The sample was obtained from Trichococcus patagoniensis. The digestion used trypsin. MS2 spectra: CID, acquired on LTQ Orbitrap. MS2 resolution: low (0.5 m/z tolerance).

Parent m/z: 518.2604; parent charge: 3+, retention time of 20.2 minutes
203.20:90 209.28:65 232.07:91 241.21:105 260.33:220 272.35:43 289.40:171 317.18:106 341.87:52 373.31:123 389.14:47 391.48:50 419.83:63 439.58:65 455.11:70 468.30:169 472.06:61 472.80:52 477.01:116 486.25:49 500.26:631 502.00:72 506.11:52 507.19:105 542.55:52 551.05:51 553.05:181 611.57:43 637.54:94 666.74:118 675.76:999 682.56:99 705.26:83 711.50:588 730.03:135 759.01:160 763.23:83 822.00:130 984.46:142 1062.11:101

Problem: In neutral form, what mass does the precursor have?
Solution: 1551.759 Da, where the mass equals 3 times (m/z − 1.00728).

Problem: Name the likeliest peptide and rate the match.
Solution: {"MAEAIKENIEYNK": 0.98}

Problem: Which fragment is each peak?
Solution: 455.11 is y7++, 611.57 is y10++, 675.76 is y11++, 711.50 is y12++, 203.20 is b2, 500.26 is b9++

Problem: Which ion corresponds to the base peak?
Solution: Identity of m/z 675.76: y11++ - the last 11 residues (EAIKENIEYNK), charge 2+.

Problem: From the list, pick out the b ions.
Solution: b2 and b9.

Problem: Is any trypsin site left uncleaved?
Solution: 1; cleavage was missed after K6.